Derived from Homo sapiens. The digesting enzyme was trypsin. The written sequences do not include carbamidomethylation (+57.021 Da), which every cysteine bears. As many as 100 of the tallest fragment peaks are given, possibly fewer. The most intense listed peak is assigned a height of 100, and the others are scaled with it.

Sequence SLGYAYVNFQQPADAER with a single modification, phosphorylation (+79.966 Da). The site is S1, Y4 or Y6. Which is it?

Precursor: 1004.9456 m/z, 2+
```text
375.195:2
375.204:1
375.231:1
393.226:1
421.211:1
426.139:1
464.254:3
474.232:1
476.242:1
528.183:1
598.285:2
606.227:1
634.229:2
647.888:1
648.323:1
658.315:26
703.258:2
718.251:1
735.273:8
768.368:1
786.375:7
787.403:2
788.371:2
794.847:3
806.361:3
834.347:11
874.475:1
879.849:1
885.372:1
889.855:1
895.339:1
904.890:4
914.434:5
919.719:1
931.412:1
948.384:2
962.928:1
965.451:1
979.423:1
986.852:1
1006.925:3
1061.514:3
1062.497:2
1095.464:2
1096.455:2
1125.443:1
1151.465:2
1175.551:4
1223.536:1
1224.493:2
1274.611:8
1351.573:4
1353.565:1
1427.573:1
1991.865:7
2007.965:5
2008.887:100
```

Judged by b4 at 421.211 and y13++ at 794.847, the fit is to Y6 and not to Y4. b4 at 421.211, y13++ at 794.847 and y15++ at 904.890: consistent with Y6, not with S1. The peptide is SLGYAY[Phospho]VNFQQPADAER, with the modification on Y6.

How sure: very high, 99%
Annotated peaks:
| m/z | ion |
|---|---|
| 375.195 | y3 |
| 421.211 | b4 |
| 474.232 | b5-H2O |
| 528.183 | AY[Phospho]VN internal |
| 658.315 | y6 |
| 735.273 | b6 |
| 768.368 | y7-H2O |
| 786.375 | y7 |
| 794.847 | y13++ |
| 834.347 | b7 |
| 904.890 | y15++ |
| 914.434 | y8 |
| 948.384 | b8 |
| 1061.514 | y9 |
| 1095.464 | b9 |
| 1175.551 | y10 |
| 1223.536 | b10 |
| 1274.611 | y11 |
| 1351.573 | b11 |
| 2008.887 | parent |